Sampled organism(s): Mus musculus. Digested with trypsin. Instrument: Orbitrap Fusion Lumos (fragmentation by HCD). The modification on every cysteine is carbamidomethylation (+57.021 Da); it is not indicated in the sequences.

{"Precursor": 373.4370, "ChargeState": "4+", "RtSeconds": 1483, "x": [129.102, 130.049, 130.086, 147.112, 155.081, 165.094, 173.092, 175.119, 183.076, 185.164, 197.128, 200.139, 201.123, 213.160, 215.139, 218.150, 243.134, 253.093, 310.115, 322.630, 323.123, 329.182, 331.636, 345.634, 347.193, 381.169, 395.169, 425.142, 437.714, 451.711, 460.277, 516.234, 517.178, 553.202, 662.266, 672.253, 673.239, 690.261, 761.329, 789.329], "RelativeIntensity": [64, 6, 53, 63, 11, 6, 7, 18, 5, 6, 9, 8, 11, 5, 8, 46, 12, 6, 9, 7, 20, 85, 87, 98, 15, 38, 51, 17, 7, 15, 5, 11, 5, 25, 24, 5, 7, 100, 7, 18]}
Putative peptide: DGHDQHVLELEAK
Match confidence: 99%
Other possibilities: none
Calculated monoisotopic mass: 1489.7161 Da; Explained intensity: 78%; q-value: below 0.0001; Protein match: CAP-Gly domain-containing linker protein 1 (Clip1, Q922J3); Taxon: Mus musculus; Order not fixed by the main ion series: D1-H3
Assigned peaks: {"y1 +K": 147.112, "y2 +A": 218.150, "y3 +E": 347.193, "y4 +L": 460.277, "b3 +DGH": 310.115, "b4 +D": 425.142, "b5 +Q": 553.202, "b6 +H": 690.261, "b6++": 345.634, "b7 +V": 789.329, "b7++": 395.169, "b8++ +L": 451.711, "b9++ +E": 516.234, "y1-H2O": 129.102, "y1-NH3": 130.086, "y2-H2O": 200.139, "y2-NH3": 201.123, "y3-H2O": 329.182, "y3-H2O++": 165.094, "b6-H2O": 672.253, "b6-NH3": 673.239, "a6": 662.266, "a7": 761.329, "int(VL-CO)": 185.164, "int(VL)": 213.160, "int(LE-CO)": 215.139, "int(LE)": 243.134, "int(HD)": 253.093}